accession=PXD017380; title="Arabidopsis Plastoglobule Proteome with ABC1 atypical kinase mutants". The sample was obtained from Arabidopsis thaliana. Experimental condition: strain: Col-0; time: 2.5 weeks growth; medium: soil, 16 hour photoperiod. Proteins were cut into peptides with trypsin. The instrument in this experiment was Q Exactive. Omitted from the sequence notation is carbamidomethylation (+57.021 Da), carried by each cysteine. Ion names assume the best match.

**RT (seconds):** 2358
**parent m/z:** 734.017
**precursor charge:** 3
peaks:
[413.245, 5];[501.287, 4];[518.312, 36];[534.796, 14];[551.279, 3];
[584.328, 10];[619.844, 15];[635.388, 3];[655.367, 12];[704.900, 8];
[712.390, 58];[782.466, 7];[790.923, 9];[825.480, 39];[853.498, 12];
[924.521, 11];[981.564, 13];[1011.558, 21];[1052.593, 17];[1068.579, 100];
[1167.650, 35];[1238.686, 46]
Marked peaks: y8 (1068.579), y8^2 (534.796), y9 (1167.650), y9^2 (584.328)
Leading candidate: YM[Oxidation]NM[Oxidation]FDAQVLHFLTYFK (60%); other (40%)